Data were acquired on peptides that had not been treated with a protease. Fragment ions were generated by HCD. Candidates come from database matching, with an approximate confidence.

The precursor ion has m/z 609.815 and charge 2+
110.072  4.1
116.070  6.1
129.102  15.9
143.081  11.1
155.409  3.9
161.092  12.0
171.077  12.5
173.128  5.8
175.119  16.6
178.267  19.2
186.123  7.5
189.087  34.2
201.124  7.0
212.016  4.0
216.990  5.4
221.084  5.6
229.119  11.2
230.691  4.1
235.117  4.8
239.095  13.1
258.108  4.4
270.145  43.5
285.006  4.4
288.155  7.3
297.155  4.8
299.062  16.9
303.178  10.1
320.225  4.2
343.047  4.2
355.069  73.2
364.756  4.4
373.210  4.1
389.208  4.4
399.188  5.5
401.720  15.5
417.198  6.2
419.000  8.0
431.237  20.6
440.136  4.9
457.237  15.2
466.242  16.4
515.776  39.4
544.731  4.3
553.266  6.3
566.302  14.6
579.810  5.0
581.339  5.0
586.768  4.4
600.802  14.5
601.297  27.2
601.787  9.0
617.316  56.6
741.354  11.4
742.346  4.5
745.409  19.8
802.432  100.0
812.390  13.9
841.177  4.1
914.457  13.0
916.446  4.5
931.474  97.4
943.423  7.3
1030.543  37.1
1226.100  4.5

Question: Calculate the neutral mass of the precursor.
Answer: 1217.615 Da [(m/z − 1.00728) × 2].

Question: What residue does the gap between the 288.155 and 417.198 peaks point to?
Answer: The observed gap, 129.043, agrees with the residue mass of glutamate (E), 129.043.

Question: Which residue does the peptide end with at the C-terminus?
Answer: Arginine, i.e. R.

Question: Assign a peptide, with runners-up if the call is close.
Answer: STVEGKWQQR
Probability: 0.99

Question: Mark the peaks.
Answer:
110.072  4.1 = ?
116.070  6.1 = ?
129.102  15.9 = ?
143.081  11.1 = ?
155.409  3.9 = ?
161.092  12.0 = a2
171.077  12.5 = b2-H2O
173.128  5.8 = int. TV-CO
175.119  16.6 = y1
178.267  19.2 = ?
186.123  7.5 = int. GK
189.087  34.2 = b2
201.124  7.0 = int. TV
212.016  4.0 = ?
216.990  5.4 = ?
221.084  5.6 = ?
229.119  11.2 = int. VE
230.691  4.1 = ?
235.117  4.8 = ?
239.095  13.1 = ?
258.108  4.4 = ?
270.145  43.5 = b3-H2O
285.006  4.4 = ?
288.155  7.3 = b3
297.155  4.8 = ?
299.062  16.9 = ?
303.178  10.1 = y2
320.225  4.2 = ?
343.047  4.2 = ?
355.069  73.2 = ?
364.756  4.4 = ?
373.210  4.1 = y5(2+)
389.208  4.4 = ?
399.188  5.5 = b4-H2O
401.720  15.5 = y6(2+)
417.198  6.2 = b4
419.000  8.0 = ?
431.237  20.6 = y3
440.136  4.9 = ?
457.237  15.2 = y7-H2O(2+)
466.242  16.4 = y7(2+)
515.776  39.4 = y8(2+)
544.731  4.3 = ?
553.266  6.3 = ?
566.302  14.6 = y9(2+)
579.810  5.0 = ?
581.339  5.0 = ?
586.768  4.4 = ?
600.802  14.5 = ?
601.297  27.2 = p-NH3(2+)
601.787  9.0 = ?
617.316  56.6 = y4
741.354  11.4 = ?
742.346  4.5 = ?
745.409  19.8 = y5
802.432  100.0 = y6
812.390  13.9 = ?
841.177  4.1 = ?
914.457  13.0 = ?
916.446  4.5 = b8
931.474  97.4 = y7
943.423  7.3 = ?
1030.543  37.1 = y8
1226.100  4.5 = ?

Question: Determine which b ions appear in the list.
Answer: b2, b3, b4 and b8.